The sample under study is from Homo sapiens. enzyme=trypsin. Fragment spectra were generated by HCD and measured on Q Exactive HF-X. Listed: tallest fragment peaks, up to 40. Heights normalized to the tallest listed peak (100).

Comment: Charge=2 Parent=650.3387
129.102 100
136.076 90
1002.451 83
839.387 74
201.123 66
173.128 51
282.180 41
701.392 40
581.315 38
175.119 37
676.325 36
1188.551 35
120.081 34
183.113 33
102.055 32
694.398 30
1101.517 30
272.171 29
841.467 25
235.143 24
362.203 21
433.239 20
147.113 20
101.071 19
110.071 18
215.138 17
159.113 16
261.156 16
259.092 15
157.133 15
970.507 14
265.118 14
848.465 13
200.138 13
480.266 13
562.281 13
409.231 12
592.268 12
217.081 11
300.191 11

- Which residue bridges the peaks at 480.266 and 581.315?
  The gap comes to 101.049. The residue that fits is threonine (T), residue mass 101.048.

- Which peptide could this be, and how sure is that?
  LSEEFLTAHPR
Certainty: 99%

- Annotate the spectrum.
  175.119 (y1), 272.171 (y2), 409.231 (y3), 480.266 (y4), 581.315 (y5), 694.398 (y6), 841.467 (y7), 970.507 (y8), 201.123 (b2), 183.113 (b2-H2O), 173.128 (a2), 102.055 (immonium E), 110.071 (immonium H), 120.081 (immonium F)
Another precursor seems to contribute: ISVYYNEATGGK (2+, m/z 651.32): 147.113 (y1), 261.156 (y3), 300.191 (b3), 362.203 (y4), 433.239 (y5), 562.281 (y6), 676.325 (y7), 839.387 (y8), 1002.451 (y9), 1101.517 (y10), 1188.551 (y11)